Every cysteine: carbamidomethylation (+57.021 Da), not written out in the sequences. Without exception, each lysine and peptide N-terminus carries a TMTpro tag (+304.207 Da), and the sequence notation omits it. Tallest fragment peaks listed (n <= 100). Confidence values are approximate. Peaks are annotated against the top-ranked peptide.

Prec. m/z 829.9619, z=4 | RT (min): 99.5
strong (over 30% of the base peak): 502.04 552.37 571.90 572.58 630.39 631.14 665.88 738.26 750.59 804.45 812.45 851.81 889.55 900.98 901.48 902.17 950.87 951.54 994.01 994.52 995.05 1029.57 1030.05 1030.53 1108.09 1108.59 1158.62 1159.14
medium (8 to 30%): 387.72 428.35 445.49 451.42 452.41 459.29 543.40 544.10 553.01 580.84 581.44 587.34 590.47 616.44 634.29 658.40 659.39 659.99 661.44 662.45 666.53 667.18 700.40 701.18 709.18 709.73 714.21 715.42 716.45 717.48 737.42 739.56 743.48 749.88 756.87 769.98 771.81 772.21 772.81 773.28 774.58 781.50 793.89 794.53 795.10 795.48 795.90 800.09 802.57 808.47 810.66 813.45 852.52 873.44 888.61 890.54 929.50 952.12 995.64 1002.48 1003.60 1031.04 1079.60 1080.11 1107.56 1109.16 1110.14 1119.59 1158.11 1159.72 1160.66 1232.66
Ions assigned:
* 631.14 = y5
* 793.89 = y15^2+
* 851.81 = y16^2+ +D
* 901.48 = y17^2+ +V
* 994.52 = y19^2+ +SV
* 1030.05 = y20^2+ +A
* 1108.09 = y22^2+ +GV
* 1158.62 = y23^2+ +T
* 590.47 = b3 +VAD
* 661.44 = b4 +A
* 774.58 = b5 +L
* 889.55 = b6 +D
* 1002.48 = b7 +L
* 950.87 = y18^2+ or b17^2+
* 662.45 = b4 isotope
* 890.54 = b6 isotope
* 1003.60 = b7 isotope
Top candidate: VADALDLTGVASVVDIGGGQGHLVHTLLER
Confidence: firm
Next best: nothing close
Mods: only the fixed ones
Cleavages seen: 12 of 29
Taxon: Streptomyces formicae

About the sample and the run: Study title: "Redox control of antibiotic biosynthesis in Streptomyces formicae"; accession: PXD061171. Organism(s): Streptomyces formicae. Sample conditions: material: whole-cell biomass; medium: SFM agar; time: 5 days growth. Digested with trypsin. Acquisition details: instrument Orbitrap Eclipse, fragmentation CID. MS2 resolution: low (0.5 m/z tolerance).